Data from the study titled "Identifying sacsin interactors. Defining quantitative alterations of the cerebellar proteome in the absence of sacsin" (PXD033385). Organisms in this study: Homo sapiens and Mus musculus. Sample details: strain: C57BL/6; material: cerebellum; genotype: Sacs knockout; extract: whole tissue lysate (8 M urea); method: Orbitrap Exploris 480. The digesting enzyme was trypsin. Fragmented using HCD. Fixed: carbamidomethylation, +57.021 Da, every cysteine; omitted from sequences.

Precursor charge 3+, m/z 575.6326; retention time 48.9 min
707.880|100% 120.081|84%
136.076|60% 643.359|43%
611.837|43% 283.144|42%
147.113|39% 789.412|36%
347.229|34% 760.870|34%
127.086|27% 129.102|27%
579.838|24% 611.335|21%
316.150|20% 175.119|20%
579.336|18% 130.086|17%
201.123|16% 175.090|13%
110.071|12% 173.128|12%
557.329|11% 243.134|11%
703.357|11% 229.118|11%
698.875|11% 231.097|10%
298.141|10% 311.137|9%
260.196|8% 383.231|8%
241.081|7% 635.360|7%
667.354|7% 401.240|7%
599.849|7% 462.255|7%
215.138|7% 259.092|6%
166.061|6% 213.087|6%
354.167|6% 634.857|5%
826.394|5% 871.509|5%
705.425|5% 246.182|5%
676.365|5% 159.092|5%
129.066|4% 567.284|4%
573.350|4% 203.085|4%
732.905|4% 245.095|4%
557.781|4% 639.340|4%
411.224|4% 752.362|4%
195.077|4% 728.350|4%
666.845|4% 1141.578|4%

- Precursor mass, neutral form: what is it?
  (m/z − 1.00728) × 3 = 1723.876 Da.

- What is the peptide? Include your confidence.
  FYESGNRANIWLVR (near certain)

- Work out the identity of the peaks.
  120.081 imm. F, 136.076 imm. Y, 159.092 imm. W, 175.119 y1, 283.144 a2, 311.137 b2, 573.350 y4, 599.849 y10 2+, 643.359 y11 2+, 698.875 y12-H2O 2+, 707.880 y12 2+, 789.412 y13 2+, 871.509 y7

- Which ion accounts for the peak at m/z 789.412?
  The ion y13 2+ accounts for m/z 789.412: the last 13 residues (YESGNRANIWLVR), charge 2+.

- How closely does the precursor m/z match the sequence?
  From the calculated m/z, 575.6338, an error of -2.0 ppm follows.

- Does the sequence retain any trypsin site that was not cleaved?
  1 missed: after R7.

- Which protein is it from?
  Acyl-coenzyme A thioesterase MBLAC2 (MBLAC2, Q68D91, Homo sapiens), residues 23 to 36 (other genes whose proteins hold it: 1).